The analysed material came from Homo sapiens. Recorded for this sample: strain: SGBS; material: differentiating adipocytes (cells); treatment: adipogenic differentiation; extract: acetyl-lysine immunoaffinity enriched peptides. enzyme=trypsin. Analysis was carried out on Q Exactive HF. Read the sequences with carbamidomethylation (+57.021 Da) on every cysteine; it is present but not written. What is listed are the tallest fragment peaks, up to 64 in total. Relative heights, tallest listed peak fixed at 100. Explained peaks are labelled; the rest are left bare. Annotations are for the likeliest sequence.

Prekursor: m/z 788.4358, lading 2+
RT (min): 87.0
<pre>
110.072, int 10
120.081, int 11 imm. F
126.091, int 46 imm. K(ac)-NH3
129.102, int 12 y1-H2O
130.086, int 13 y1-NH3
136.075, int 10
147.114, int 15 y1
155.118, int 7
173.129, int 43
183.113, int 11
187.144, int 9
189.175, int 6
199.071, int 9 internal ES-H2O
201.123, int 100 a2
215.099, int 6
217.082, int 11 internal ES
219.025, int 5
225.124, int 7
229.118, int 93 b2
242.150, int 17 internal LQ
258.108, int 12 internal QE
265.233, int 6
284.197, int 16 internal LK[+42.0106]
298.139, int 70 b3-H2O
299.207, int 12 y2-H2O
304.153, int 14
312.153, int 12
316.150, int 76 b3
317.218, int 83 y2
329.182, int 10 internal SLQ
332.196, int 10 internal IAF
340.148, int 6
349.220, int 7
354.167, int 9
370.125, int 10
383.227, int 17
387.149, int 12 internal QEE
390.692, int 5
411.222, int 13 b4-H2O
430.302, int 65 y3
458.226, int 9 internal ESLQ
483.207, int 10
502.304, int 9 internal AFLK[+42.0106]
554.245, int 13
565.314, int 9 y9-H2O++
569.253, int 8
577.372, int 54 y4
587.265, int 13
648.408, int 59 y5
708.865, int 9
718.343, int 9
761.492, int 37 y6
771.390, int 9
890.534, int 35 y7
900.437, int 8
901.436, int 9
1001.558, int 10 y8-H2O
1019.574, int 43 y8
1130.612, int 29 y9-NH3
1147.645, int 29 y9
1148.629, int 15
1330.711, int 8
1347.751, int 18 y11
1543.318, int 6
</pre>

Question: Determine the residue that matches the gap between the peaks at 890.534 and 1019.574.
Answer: The gap comes to 129.040. The residue that fits is glutamate (E), residue mass 129.043.

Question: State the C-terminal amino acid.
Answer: That is lysine (K).

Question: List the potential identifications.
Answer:
  VESLQEEIAFLK[+42.0106]K, 0.99